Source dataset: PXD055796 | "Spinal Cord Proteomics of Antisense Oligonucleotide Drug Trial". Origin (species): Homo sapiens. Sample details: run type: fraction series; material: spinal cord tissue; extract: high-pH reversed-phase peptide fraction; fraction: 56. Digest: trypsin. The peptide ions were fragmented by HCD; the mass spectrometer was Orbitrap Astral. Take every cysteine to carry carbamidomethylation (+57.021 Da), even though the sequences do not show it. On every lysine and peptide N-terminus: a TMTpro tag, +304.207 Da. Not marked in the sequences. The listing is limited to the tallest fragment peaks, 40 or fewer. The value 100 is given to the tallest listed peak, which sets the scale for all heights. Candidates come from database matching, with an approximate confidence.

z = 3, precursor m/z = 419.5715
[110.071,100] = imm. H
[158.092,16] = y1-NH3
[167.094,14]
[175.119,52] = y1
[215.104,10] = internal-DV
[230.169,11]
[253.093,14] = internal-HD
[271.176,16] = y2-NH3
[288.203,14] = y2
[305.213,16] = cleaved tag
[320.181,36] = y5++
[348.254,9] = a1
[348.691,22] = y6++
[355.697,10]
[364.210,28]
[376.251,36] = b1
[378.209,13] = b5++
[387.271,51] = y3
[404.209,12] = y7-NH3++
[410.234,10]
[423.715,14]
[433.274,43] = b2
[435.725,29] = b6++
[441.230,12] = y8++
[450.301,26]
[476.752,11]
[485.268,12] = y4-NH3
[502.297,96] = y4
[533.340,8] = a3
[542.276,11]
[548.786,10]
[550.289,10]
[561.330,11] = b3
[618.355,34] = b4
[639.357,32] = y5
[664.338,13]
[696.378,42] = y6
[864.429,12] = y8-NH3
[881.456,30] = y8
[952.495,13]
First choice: AGQGHDVLR (prob. 0.99)
Modified residues: only the fixed ones; Formula: C47[13C]7H90N16[15N]2O16; Theoretical neutral mass: 1255.6958 Da; Error: -2.5 ppm; Matched intensity: 81%; Source protein: Docking protein 1 (DOK1, Q99704); Residues: 258-266; Species: Homo sapiens; Precursor neutral mass: 1255.693 Da; Order taken from the database: none